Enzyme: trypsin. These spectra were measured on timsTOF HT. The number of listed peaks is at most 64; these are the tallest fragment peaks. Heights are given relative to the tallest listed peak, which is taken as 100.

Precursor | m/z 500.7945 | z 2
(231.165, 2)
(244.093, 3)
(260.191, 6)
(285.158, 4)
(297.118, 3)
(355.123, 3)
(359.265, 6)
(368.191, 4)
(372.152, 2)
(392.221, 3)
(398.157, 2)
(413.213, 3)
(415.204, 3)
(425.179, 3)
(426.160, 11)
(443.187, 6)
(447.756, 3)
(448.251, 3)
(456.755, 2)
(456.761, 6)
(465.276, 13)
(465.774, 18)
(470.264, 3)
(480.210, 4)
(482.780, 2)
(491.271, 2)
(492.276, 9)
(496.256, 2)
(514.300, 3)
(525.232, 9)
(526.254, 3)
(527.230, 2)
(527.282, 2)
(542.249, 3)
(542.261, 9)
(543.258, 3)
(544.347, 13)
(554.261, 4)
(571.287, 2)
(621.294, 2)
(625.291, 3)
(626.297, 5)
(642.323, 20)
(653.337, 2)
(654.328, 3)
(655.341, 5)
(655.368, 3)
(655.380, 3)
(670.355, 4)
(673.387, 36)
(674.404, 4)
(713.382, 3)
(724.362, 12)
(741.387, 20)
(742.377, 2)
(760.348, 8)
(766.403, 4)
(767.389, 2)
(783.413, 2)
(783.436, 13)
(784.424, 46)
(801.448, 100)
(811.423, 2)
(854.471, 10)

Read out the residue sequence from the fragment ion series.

A neutral mass of 999.574 Da follows from the precursor at m/z 500.7945 with charge 2+.

y ladder, read from the C-terminal end, beginning with water plus a proton (19.018):
y? 359.265: +340.247 = unidentified residues
y? 544.347: +185.082 = a gap that fits A + N, or G + Q (order open)
y? 673.387: +129.040 = E
y? 801.448: +128.061 = Q
Gap between the last y ion and the whole peptide (MH+): 199.13 = a gap that fits A + K (order open)

b series, read from the N-terminus, starting from a proton (1.007):
b? 571.287: +570.280 = unidentified residues
b? 642.323: +71.036 = A
b? 741.387: +99.064 = V
b? 854.471: +113.084 = L/I
Difference between MH+ less water and the last b ion: 128.10 = K

The complement of y 544.347 lies 114.04 from b 571.287: N

Sequence with mass gaps: [199.13]QENAVLK. Each L may be isoleucine.

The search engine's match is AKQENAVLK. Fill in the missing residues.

199.13: AK, 199.132 by calculation
Total: 999.571 Da calculated, 999.574 Da from the precursor.

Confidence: very strong, 99%
Fragment annotation: 801.45 (y7), 784.42 (y7-17), 673.39 (y6), 741.39 (b7), 642.32 (b6), 465.28 (y8^2+), 783.44 (y7-18), 544.35 (y5), 724.36 (b7-17), 854.47 (b8), 492.28 (prec-17^2+), 443.19 (internal QENA), 456.76 (y8-17^2+), 359.27 (y3), 554.26 (b5-17), 285.16 (internal NAV), 392.22 (y7-18^2+), 655.38 (y6-18), 625.29 (b6-17), 244.09 (internal EN), 571.29 (b5), 372.15 (internal QEN)